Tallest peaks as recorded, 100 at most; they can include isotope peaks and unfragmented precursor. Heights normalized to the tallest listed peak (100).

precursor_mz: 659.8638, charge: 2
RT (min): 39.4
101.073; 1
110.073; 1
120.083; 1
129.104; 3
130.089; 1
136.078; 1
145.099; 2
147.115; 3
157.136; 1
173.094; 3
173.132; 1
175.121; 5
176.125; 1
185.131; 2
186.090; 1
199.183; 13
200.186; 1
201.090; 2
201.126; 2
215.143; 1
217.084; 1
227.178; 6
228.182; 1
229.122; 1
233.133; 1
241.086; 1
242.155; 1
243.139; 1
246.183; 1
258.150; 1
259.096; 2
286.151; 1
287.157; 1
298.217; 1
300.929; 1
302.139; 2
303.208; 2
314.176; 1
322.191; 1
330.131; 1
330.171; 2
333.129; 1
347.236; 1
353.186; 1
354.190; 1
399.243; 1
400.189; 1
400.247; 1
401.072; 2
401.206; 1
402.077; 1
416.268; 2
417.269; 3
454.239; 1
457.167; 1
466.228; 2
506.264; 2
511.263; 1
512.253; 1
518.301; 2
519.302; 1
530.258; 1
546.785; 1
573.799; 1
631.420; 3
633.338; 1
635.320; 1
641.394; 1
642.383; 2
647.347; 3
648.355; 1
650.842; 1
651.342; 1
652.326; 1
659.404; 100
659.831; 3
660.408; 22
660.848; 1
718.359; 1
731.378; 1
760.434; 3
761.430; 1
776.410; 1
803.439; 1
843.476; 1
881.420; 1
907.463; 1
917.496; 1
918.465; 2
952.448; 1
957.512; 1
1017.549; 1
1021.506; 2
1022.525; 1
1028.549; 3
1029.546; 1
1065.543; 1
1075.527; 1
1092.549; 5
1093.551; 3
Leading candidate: LIANM[Oxidation]LESQGVK
P(correct): 0.99
Modified residues: oxidation on M5; Neutral mass: 1317.713 Da; Stretches of unproven order: S8-Q9
Fragment annotation:
m/z 199.183: a2
m/z 227.178: b2
m/z 1092.549: y10
m/z 147.115: y1
m/z 129.104: y1-H2O
m/z 760.434: y7
m/z 647.347: y6
m/z 1028.549: y10-CH4SO
m/z 1093.551: y10 iso1
m/z 518.301: y5
m/z 330.171: int(LES)
m/z 1021.506: y9
m/z 303.208: y3
m/z 1029.546: y10-CH4SO iso1
m/z 907.463: y8
m/z 957.512: y9-CH4SO
m/z 130.089: y1-NH3
m/z 511.263: y9++
m/z 454.239: y8++
m/z 298.217: b3
m/z 200.186: a2 iso1
m/z 246.183: y2
m/z 546.785: y10++
m/z 333.129: int(ANM[Oxidation])
m/z 101.073: imm Q
m/z 1075.527: y10-NH3
m/z 519.302: y5 iso1
m/z 228.182: b2 iso1
m/z 648.355: y6 iso1

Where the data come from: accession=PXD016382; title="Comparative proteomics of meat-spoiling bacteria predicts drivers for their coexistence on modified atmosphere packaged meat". Sample conditions: material: bacterial cells; medium: meat simulation medium; time: exponential growth phase. For digestion, trypsin was used. MS2 spectra: HCD, acquired on Q Exactive HF-X.